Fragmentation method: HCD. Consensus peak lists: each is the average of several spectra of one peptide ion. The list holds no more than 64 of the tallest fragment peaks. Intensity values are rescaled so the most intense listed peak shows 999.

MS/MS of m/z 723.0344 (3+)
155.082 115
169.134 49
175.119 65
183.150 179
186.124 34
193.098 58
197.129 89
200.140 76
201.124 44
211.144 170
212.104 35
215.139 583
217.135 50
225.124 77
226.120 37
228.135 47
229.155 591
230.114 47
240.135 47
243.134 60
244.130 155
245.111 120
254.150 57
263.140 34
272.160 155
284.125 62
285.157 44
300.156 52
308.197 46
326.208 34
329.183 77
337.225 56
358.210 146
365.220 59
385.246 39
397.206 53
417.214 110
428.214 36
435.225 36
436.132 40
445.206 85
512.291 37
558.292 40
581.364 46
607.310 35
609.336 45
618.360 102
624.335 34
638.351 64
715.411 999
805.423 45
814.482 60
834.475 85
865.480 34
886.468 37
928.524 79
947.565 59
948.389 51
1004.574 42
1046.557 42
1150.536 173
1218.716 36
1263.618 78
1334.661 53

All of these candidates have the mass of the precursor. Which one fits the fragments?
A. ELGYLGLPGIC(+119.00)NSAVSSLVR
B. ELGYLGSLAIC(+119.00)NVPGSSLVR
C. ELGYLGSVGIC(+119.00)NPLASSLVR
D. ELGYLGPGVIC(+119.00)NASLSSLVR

B - ELGYLGSLAIC(+119.00)NVPGSSLVR. Matched b and y ions: 3 for A, 11 for B, 3 for C and 4 for D.

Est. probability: 0.99
Peak annotations:
- PG internal, 155.082
- VP-CO internal, 169.134
- y1, 175.119
- VP internal, 197.129
- SL internal, 201.124
- a2, 215.139
- b2-H2O, 225.124
- b2, 243.134
- VPG internal, 254.150
- a3, 272.160
- b3, 300.156
- GSLA internal, 329.183
- y7²⁺, 358.210
- SLAI internal, 385.246
- C(+119.00)NV internal, 436.132
- b4-H2O, 445.206
- b5-H2O, 558.292
- y6, 618.360
- y7, 715.411
- y8, 814.482
- b9-H2O, 886.468
- y9, 928.524
- y10, 1150.536
- y11, 1263.618
- y12, 1334.661